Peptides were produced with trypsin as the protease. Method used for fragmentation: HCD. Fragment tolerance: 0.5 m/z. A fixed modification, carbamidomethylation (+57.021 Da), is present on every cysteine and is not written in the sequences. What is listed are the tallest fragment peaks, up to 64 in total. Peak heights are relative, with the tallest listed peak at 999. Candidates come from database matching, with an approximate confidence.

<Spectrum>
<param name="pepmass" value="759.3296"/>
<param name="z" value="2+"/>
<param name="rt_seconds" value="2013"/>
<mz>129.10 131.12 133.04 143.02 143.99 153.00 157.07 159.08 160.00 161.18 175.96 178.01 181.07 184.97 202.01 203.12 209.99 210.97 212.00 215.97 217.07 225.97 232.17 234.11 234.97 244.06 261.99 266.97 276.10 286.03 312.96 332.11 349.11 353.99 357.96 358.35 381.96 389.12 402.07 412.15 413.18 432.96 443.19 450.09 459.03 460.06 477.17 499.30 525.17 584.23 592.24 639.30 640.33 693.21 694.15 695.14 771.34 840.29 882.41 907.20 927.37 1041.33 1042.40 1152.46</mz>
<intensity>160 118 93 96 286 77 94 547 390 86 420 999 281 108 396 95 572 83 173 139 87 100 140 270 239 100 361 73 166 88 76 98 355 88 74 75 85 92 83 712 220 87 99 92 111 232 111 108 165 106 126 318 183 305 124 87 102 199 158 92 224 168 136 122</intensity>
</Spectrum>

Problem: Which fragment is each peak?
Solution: 129.10 [y1-18], 184.97 [b2-17], 202.01 [b2], 234.11 [y2], 332.11 [y3-17 or b3-17], 349.11 [y3 or b3], 460.06 [b4-17 or y4-17], 477.17 [b4 or y4], 592.24 [y5], 693.21 [y6], 694.15 [y6 isotope], 840.29 [y7], 927.37 [y8], 1041.33 [b9 or y9], 1152.46 [y10-17 or b10-17]

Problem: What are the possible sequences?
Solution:
1) SNFQNSFTDQDSK (99%)